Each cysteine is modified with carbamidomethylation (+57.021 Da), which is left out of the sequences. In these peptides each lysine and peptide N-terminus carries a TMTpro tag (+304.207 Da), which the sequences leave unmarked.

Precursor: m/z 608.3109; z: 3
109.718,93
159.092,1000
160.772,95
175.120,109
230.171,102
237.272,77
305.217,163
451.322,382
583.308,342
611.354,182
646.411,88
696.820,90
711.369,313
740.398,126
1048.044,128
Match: YDQWWECK [0.99]
Modified residues: only the fixed ones
Elemental formula: C72[13C]14H121N15[15N]4O22S
Calculated mass: 1821.9005 Da
Mass error: +5.7 ppm
Matched intensity: 76%
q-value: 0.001
Protein: E3 ubiquitin-protein ligase HECTD3 (Hectd3, Q3U487)
Location: 524-531
Protein's organism: Mus musculus
Stretches of unproven order: Y1-D2
Assignments:
159.09 immonium W
305.22 tag ion
451.32 y1
583.31 b2
611.35 y2
711.37 b3
740.40 y3

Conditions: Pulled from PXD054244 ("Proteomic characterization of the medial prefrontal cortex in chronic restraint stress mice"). Species of origin: Mus musculus. The sample: material: medial prefrontal cortex. Digestion: trypsin. Acquisition instrument: Orbitrap Fusion Lumos.